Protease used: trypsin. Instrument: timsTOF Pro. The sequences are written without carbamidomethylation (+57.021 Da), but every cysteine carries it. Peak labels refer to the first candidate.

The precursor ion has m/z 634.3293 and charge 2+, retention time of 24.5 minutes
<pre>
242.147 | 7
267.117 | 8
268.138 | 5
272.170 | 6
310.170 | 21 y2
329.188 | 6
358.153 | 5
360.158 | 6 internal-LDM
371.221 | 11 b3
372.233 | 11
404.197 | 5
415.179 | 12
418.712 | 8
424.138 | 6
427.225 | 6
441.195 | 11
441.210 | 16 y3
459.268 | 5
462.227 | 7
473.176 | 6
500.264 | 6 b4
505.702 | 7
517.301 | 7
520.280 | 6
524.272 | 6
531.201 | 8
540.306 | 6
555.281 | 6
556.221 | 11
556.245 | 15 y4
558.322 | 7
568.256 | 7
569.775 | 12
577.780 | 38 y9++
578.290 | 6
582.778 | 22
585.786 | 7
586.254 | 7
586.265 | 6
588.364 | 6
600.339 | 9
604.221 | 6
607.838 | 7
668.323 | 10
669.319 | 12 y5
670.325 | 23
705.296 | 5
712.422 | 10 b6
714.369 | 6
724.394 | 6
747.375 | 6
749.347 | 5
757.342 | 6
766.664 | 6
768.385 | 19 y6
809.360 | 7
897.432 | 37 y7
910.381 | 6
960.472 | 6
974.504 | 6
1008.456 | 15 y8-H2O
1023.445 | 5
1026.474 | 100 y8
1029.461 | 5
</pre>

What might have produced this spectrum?
LKEEVLDMYK (firm)